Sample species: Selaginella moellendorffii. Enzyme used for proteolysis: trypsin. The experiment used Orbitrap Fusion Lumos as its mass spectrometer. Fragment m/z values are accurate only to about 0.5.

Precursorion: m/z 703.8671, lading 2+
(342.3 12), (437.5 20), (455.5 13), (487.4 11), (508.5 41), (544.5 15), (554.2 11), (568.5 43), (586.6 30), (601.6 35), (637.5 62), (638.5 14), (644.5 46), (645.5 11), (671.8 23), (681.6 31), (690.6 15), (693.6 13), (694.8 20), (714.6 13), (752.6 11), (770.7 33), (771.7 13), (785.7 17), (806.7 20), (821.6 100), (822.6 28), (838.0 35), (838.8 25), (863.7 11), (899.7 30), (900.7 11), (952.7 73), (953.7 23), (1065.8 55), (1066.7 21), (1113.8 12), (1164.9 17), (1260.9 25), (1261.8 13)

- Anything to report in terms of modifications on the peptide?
  Yes, the peptide is modified: oxidation on M11.

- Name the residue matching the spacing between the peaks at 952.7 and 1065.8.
  The observed gap, 113.1, agrees with the residue mass of leucine or isoleucine (L/I), 113.1.

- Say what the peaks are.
  508.5: y4
637.5: y5
821.6: y7
952.7: y8
1065.8: y9
1164.9: y10
342.3: b3
455.5: b4
586.6: b5
770.7: b7
899.7: b8
1113.8: b10
1260.9: b11
437.5: b4-18
568.5: b5-18
681.6: b6-18
752.6: b7-18
638.5: y5 iso1
771.7: b7 iso1
822.6: y7 iso1
900.7: b8 iso1
953.7: y8 iso1
1066.7: y9 iso1
1261.8: b11 iso1

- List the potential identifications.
  - ELVLMLAEDVM[+15.9949]K | 99%

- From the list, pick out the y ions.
  y4, y5, y7, y8, y9 and y10.

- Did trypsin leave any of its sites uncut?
  It has none.

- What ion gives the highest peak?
  The peak at m/z 821.6 belongs to y7, i.e. the last 7 residues (LAEDVMK), charge 1+.

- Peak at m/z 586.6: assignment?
  mz=586.6; ion=b5; description=the first 5 residues (ELVLM), charge 1+